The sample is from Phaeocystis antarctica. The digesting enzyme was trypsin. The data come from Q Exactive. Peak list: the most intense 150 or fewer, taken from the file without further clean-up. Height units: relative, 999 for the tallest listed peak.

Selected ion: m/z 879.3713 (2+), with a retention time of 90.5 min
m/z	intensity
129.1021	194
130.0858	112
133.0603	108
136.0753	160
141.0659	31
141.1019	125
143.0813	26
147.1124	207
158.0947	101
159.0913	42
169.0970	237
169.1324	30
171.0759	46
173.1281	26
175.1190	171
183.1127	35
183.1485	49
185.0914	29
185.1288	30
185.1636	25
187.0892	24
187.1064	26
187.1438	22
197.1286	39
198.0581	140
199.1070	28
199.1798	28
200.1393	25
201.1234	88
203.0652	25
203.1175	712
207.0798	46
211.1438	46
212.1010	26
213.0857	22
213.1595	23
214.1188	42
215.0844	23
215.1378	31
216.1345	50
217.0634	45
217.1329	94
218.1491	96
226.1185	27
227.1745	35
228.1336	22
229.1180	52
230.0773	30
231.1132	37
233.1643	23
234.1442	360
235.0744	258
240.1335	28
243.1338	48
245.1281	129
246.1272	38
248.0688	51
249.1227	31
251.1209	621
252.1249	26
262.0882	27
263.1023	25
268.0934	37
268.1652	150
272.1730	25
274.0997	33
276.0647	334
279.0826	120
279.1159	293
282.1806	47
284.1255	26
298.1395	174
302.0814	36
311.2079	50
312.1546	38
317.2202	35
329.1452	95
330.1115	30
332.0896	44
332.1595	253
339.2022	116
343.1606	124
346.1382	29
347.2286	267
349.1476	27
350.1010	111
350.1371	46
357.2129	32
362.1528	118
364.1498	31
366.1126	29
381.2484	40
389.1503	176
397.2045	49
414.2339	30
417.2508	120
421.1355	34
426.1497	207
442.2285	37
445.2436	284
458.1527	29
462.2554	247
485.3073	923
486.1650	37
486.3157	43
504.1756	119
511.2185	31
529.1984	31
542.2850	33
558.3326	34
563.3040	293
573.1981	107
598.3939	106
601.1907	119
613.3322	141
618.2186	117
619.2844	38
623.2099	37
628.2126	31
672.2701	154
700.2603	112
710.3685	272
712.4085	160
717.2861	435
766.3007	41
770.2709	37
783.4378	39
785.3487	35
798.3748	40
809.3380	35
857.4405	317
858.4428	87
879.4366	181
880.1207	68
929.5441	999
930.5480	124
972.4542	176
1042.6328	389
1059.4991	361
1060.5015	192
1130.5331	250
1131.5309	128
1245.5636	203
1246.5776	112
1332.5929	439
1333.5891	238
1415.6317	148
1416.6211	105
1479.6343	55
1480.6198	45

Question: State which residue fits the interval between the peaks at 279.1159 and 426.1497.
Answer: Gap 147.0338: methionine (M) with oxidation, residue mass 147.0354.

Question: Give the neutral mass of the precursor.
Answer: The value is 1756.728 Da, the product of (m/z − 1.00728) and 2.

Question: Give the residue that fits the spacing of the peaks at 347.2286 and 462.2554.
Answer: Gap: 115.0268 | Match: aspartate (D) | Residue mass: 115.0269

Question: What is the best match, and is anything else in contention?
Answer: FMM[Oxidation]SDASDFFTDLSK - 99%

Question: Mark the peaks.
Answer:
y1: 147.1124
y2: 234.1442
y3: 347.2286
y4: 462.2554
y5: 563.3040
y6: 710.3685
y7: 857.4405
y9: 1059.4991
y10: 1130.5331
y11: 1245.5636
y12: 1332.5929
y13: 1479.6343
b2: 279.1159
b3: 426.1497
b5: 628.2126
y1-H2O: 129.1021
y1-NH3: 130.0858
y2-H2O: 216.1345
y13-CH4SO: 1415.6317
b3-CH4SO: 362.1528
a2: 251.1209
internal M[Oxidation]SD-H2O: 332.0896
internal FTD-H2O: 346.1382
internal M[Oxidation]SD: 350.1010
internal SDF: 350.1371
internal FTD: 364.1498
internal MM[Oxidation]S: 366.1126
internal M[Oxidation]SDA: 421.1355
internal DFFT: 511.2185
a2 isotope: 252.1249
y7 isotope: 858.4428
y9 isotope: 1060.5015
y10 isotope: 1131.5309
y11 isotope: 1246.5776
y12 isotope: 1333.5891
Likely interfering peptide: DC[Carbamidomethyl]LDNVIPAYLPAVAK, 2+, precursor 879.96. Ions: y2 218.1491, b2 276.0647, y3 317.2202, b3 389.1503, y5 485.3073, b4 504.1756, y6 598.3939, b5 618.2186, b6 717.2861, y9 929.5441, y10 1042.6328